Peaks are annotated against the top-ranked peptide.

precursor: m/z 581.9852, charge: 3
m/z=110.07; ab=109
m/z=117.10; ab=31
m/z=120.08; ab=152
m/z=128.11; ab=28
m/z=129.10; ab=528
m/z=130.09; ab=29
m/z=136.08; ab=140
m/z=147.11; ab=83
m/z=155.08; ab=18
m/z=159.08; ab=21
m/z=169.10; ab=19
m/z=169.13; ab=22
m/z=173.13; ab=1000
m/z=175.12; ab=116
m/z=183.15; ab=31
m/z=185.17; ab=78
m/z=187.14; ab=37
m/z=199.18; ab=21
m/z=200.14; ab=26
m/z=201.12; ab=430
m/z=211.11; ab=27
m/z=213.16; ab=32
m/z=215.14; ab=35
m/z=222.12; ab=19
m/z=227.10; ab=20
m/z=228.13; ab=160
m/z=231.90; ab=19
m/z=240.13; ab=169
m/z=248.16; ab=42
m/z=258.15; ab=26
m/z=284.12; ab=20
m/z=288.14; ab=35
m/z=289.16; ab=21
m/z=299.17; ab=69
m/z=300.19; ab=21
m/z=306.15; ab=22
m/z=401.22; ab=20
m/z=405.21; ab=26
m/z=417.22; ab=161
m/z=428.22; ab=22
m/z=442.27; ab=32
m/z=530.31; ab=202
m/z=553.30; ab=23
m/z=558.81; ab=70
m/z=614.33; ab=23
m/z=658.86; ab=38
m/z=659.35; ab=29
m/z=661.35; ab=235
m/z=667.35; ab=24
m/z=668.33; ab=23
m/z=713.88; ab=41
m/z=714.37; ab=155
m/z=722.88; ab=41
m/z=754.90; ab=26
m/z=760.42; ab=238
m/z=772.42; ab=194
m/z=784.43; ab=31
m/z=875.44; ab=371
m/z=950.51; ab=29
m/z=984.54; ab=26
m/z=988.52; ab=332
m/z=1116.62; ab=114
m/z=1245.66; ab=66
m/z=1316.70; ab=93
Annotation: 175.12 y1 | 289.16 y2 | 417.22 y3 | 530.31 y4 | 661.35 y5 | 760.42 y6 | 875.44 y7 | 988.52 y8 | 1116.62 y9 | 558.81 y9^2+ | 1245.66 y10 | 1316.70 y11 | 658.86 y11^2+ | 722.88 y12^2+ | 772.42 y13^2+ | 201.12 b2 | 300.19 b3 | 984.54 b9 | 614.33 y10-H2O^2+ | 713.88 y12-H2O^2+ | 714.37 y12-NH3^2+ | 173.13 a2 | 200.14 internal VQ-CO | 228.13 internal VQ | 240.13 internal EK-H2O | 258.15 internal EK | 299.17 internal VQA | 428.22 internal VQAE | 442.27 internal AEKL
Possible sequences:
* TVVQAEKLDVMLQNR, 0.99
PTMs: none; Chemical formula: C74H130N22O24S; Error: -0.6 ppm; Matched intensity: 71%; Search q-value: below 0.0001; Taxon: Solanum lycopersicum; Precursor neutral mass: 1742.934 Da; Order not shown by the fragments: T1-V2

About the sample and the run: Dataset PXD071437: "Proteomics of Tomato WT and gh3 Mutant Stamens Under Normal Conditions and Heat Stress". The sample was taken from Solanum lycopersicum. Recorded for this sample: strain: Micro-Tom; material: stamens from 10 mm floral buds. Enzymatic digestion was performed using trypsin. Measured on Q Exactive.